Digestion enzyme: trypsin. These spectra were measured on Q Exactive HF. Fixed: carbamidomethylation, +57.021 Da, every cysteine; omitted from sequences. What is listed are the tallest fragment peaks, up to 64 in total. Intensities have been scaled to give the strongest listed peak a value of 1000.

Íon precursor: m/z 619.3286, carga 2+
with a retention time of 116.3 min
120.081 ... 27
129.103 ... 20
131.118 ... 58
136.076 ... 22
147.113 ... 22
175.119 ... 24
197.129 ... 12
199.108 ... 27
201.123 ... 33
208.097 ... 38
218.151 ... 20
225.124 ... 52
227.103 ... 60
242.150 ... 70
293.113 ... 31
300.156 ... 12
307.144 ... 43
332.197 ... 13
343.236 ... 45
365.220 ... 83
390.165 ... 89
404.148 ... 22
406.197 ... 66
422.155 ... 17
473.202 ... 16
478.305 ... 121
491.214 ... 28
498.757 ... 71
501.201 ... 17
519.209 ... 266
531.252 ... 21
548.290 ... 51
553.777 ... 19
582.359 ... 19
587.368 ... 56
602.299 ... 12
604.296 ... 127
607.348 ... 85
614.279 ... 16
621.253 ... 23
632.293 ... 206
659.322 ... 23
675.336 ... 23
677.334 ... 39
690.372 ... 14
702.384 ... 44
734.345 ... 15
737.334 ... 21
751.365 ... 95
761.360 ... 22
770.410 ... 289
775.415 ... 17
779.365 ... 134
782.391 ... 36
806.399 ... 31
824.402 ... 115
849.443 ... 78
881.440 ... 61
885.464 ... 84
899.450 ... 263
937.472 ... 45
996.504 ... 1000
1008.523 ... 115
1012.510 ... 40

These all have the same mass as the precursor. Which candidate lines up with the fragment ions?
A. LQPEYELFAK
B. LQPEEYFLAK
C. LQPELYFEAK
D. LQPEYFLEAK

The peptide is LQPEYELFAK (A).

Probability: 99%
Identified fragments: 147.113: y1; 218.151: y2; 365.220: y3; 478.305: y4; 607.348: y5; 770.410: y6; 899.450: y7; 996.504: y8; 498.757: y8^2+; 242.150: b2; 129.103: y1-18; 201.123: y2-17; 881.440: y7-18; 553.777: y9-18^2+; 225.124: b2-17; 614.279: b5-17; 199.108: internal PE-28; 227.103: internal PE; 293.113: internal EY; 332.197: internal LFA; 390.165: internal PEY; 404.148: internal EYE-18; 406.197: internal YEL; 422.155: internal EYE; 519.209: internal PEYE; 632.293: internal PEYEL; 779.365: internal PEYELF; 120.081: imm F; 136.076: imm Y